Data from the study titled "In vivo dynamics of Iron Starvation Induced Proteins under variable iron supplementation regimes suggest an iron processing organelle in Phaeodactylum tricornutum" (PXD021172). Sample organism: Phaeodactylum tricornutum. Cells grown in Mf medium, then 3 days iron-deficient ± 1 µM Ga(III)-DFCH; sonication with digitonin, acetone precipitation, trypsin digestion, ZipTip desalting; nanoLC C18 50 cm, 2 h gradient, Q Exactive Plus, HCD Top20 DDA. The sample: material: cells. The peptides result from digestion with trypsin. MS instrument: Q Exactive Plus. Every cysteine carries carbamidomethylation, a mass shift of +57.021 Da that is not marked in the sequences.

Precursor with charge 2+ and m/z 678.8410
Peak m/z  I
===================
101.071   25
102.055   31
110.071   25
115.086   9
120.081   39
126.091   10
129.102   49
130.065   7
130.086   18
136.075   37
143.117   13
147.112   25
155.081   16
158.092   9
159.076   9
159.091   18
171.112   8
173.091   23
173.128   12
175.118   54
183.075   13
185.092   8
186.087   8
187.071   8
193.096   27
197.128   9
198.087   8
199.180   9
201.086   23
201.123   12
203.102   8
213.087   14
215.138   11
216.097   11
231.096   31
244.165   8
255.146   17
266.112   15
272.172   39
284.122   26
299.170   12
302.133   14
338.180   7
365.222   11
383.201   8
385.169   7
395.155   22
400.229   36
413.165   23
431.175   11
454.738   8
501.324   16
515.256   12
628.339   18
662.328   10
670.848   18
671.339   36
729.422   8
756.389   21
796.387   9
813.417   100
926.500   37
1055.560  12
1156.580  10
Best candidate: EATEIGQLDQPR (confidence 0.99)
Theoretical neutral mass: 1355.6681 Da; Cleavages seen: 10 of 11; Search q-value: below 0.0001; Protein's organism: Phaeodactylum tricornutum; Neutral mass: 1355.667 Da; Stretches of unproven order: E1-A2
Peaks accounted for: 175.118: y1+, 272.172: y2+, 400.229: y3+, 515.256: y4+, 628.339: y5+, 756.389: y6+, 813.417: y7+, 926.500: y8+, 1156.580: y10+, 201.086: b2+, 302.133: b3+, 431.175: b4+, 158.092: y1-NH3+, 255.146: y2-NH3+, 383.201: y3-NH3+, 796.387: y7-NH3+, 183.075: b2-H2O+, 284.122: b3-H2O+, 413.165: b4-H2O+, 102.055: a1+, 173.091: a2+, 143.117: int IG-CO, 171.112: int IG, 186.087: int GQ, 203.102: int TE-CO, 213.087: int TE-H2O, 231.096: int TE, 299.170: int IGQ, 101.071: immonium Q